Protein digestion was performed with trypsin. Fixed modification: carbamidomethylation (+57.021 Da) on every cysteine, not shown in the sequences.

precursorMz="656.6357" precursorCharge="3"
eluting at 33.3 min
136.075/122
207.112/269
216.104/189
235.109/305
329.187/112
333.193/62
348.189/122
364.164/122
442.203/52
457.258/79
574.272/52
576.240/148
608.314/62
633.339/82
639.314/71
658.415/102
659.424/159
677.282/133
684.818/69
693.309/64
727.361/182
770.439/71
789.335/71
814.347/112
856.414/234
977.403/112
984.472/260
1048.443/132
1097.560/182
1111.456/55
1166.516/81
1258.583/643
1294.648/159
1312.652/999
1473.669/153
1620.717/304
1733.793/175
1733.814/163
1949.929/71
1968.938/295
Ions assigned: 364.164 = y3; 576.240 = y5; 677.282 = y6; 814.347 = y7; 977.403 = y8; 1048.443 = y9; 1258.583 = y11; 1473.669 = y13; 1620.717 = y14; 1733.793 = y15; 235.109 = b2; 348.189 = b3; 684.818 = y12-H2O 2+; 207.112 = a2; 136.075 = Imm-Y
Rank 1: AYLM(ox)SQPLAYHTPDCGK
Confidence: 99%
Modified residues: oxidation on M4
Chemical formula: C86H130N22O27S2
Theoretical neutral mass: 1966.8917 Da
Mass error: -3.3 ppm
Intensity explained: 43%
Cleavages seen: 10 of 16